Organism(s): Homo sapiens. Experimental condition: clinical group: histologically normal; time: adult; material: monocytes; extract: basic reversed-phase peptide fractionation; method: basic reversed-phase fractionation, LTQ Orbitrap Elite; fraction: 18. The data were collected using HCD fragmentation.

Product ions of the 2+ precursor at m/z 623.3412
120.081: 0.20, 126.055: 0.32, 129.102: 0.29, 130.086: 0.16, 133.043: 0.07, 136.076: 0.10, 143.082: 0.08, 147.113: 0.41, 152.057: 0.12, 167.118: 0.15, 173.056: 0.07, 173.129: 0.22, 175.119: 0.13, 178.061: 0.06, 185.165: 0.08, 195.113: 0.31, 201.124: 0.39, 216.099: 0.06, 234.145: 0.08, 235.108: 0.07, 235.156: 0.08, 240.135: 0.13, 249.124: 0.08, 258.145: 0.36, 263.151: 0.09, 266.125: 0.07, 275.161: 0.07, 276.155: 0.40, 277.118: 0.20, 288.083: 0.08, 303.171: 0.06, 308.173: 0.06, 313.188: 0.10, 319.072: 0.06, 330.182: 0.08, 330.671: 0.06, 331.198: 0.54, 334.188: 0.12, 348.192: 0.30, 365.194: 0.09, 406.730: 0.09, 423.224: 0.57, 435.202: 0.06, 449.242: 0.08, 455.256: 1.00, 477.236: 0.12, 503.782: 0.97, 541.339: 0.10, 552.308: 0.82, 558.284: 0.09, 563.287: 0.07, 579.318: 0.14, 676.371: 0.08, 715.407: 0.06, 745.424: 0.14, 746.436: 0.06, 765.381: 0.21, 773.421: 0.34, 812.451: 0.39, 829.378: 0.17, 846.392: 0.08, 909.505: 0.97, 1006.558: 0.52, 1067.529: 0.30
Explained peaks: y1-H2O (129.102), y1-NH3 (130.086), b2 (143.082), y1 (147.113), PP-CO internal (167.118), PP internal (195.113), y2 (234.145), b3 (240.135), y3-H2O (313.188), y3 (331.198), y8^2 (406.730), y9^2 (455.256), y10^2 (503.782), y5 (541.339), y11^2 (552.308), PPPPSS internal (563.287), y12-NH3^2 (579.318), y8 (812.451), y9 (909.505), y10 (1006.558)
Leading candidate: AAPPPPSSPLPSK
How sure: probable
Close rivals: n/a
Monoisotopic mass: 1244.6765 Da | Error: -6.9 ppm | Explained intensity: 53% | Cleavages seen: 8 of 12 | Measured neutral mass: 1244.668 Da